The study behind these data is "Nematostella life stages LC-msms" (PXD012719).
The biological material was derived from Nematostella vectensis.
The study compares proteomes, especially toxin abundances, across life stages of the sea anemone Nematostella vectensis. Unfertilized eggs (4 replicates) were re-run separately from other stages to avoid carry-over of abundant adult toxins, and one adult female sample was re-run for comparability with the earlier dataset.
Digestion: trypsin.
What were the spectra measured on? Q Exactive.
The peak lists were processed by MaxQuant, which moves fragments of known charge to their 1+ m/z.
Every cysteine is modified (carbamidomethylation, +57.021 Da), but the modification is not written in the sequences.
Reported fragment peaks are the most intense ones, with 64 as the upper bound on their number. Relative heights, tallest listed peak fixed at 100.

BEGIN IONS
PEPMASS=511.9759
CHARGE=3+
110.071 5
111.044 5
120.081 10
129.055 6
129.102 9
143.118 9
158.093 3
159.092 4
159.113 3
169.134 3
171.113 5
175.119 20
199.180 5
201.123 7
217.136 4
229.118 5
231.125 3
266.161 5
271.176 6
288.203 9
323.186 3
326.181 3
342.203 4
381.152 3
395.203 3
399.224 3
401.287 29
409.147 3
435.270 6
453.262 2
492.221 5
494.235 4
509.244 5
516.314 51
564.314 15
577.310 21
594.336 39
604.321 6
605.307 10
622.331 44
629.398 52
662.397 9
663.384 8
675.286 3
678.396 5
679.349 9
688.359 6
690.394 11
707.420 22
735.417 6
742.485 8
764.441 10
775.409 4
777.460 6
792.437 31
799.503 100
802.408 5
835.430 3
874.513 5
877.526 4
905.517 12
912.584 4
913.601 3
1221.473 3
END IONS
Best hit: KHENIIGILDIIR
Est. probability: 99%
Alternatives: none
Modified residues: none; Calculated monoisotopic mass: 1532.9039 Da; Share of listed intensity explained: 75%; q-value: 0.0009; Specificity: one end was not made by the enzyme; Stretches of unproven order: K1-H2
Fragment annotation: y7 = 799.503; y5 = 629.398; y4 = 516.314; b5 = 622.331; a5 = 594.336; b7 = 792.437; y3 = 401.287; a6 = 707.420; y1 = 175.119; b8 = 905.517; b5-17 = 605.307; a7 = 764.441; y2 = 288.203; internal IG-28 = 143.118; y6 = 742.485; internal LD-28 = 201.123; b6 = 735.417; y2-17 = 271.176; b5-18 = 604.321; internal LD = 229.118; internal IG = 171.113; b2 = 266.161; b4 = 509.244; H immonium = 110.071; b4-17 = 492.221; y8 = 912.584; a8 = 877.526; b7-17 = 775.409; internal HENI = 494.235; internal ILD = 342.203; y1-17 = 158.093; internal GILD = 399.224; b3 = 395.203; internal HEN = 381.152; b8(2+) = 453.262